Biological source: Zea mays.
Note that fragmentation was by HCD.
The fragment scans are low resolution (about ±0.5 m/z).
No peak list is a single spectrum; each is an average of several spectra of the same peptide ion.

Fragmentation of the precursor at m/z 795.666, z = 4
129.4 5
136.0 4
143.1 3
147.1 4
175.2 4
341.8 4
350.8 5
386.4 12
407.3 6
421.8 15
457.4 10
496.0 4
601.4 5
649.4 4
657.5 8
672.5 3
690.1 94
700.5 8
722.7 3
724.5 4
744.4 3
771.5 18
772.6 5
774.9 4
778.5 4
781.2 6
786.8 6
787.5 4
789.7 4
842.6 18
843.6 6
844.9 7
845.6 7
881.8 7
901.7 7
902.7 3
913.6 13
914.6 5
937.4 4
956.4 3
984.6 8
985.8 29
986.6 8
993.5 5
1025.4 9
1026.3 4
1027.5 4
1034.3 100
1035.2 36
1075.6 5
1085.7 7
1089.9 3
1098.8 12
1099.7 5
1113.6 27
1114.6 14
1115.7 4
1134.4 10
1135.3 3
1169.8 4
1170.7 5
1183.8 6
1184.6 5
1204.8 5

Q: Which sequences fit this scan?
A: RLTETVAAAAEPPAIQISRPDSGQAGAASSTR (almost certain)

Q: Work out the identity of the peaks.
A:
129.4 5 ?
136.0 4 ?
143.1 3 ?
147.1 4 ?
175.2 4 y1
341.8 4 ?
350.8 5 b6^2+
386.4 12 b7^2+
407.3 6 ?
421.8 15 b8^2+
457.4 10 b9^2+
496.0 4 ?
601.4 5 b5
649.4 4 y7
657.5 8 ?
672.5 3 ?
690.1 94 b14^2+ or y21^3+
700.5 8 b6
722.7 3 ?
724.5 4 ?
744.4 3 ?
771.5 18 b7
772.6 5 b7 isotope
774.9 4 ?
778.5 4 ?
781.2 6 y16^2+
786.8 6 ?
787.5 4 ?
789.7 4 ?
842.6 18 b8
843.6 6 b8 isotope
844.9 7 ?
845.6 7 ?
881.8 7 ?
901.7 7 ?
902.7 3 ?
913.6 13 b9
914.6 5 b9 isotope
937.4 4 ?
956.4 3 ?
984.6 8 b10
985.8 29 y20^2+
986.6 8 ?
993.5 5 ?
1025.4 9 y21-H2O^2+
1026.3 4 ?
1027.5 4 ?
1034.3 100 y21^2+
1035.2 36 ?
1075.6 5 ?
1085.7 7 ?
1089.9 3 ?
1098.8 12 y22^2+
1099.7 5 ?
1113.6 27 b11
1114.6 14 b11 isotope
1115.7 4 ?
1134.4 10 y23^2+
1135.3 3 ?
1169.8 4 y24^2+
1170.7 5 ?
1183.8 6 ?
1184.6 5 ?
1204.8 5 y13

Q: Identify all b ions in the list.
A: b5, b6, b7, b8, b9, b10 and b11.